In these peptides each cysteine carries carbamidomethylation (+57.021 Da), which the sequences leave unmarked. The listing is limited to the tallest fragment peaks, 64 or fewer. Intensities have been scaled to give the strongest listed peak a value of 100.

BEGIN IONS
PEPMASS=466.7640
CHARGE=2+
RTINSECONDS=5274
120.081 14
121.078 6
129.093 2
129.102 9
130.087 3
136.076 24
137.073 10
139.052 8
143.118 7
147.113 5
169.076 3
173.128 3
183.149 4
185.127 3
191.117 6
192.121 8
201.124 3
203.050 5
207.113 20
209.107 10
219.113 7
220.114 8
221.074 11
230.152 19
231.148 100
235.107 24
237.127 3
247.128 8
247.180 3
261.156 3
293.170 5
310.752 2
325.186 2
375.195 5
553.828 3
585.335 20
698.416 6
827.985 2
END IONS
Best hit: YALPINNK
Conf.: 99%
Formula: C43H69N11O12 | Monoisotopic mass: 931.5127 Da | Bonds covered: 5 of 7 | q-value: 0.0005 | Protein match: peptidylprolyl isomerase (LOC112292015, A0A2K1JBB9) | Location: 128-135 | Measured neutral mass: 931.513 Da
Matched peaks: 147.113 -> y1; 261.156 -> y2; 375.195 -> y3; 585.335 -> y5; 293.170 -> y5^2; 698.416 -> y6; 235.107 -> b2; 129.102 -> y1-H2O; 130.087 -> y1-NH3; 207.113 -> a2; 325.186 -> int(PIN); 136.076 -> immonium Y

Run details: Origin (species): Physcomitrium patens. Sample conditions: material: protonema; treatment: high light; time: 1 h; mixed genotypes: wild type background (plastid roGFP2 sensor line) and gr1 knockout. The sample was digested using trypsin. Instrument = Q Exactive; fragmentation = HCD.